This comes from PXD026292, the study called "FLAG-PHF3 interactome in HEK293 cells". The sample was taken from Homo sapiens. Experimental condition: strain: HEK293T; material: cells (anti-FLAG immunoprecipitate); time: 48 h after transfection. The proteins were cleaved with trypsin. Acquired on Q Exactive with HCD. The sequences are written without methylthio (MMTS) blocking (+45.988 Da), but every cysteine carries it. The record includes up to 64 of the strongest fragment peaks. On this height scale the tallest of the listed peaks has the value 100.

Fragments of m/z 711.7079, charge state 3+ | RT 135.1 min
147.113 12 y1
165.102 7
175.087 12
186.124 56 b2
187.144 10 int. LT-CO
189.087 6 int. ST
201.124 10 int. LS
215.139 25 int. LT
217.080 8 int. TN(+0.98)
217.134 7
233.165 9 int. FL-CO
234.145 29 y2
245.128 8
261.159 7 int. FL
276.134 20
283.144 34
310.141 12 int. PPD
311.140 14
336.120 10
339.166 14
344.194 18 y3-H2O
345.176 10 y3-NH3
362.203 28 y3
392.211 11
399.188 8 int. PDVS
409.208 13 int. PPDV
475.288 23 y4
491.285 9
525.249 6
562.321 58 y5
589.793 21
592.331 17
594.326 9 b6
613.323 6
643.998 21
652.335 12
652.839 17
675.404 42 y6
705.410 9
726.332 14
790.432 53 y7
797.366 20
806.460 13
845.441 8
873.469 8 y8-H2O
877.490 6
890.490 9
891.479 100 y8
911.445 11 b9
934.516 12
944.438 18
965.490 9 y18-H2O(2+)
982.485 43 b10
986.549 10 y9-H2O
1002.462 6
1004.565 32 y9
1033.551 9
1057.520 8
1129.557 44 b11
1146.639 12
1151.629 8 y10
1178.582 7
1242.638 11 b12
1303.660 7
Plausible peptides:
1) GKPPDVSTEAFLTN(+0.98)LSIQSK (prob. 99%)
Elemental formula: C94H153N23O33
Backbone bonds with an ion: 13 of 19
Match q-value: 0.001
Protein: PHD finger protein 3 (PHF3, Q92576)
Organism: Homo sapiens
Neutral mass: 2132.102 Da
Residues the ladder does not order: G1-K2, P3-V6, S7-E9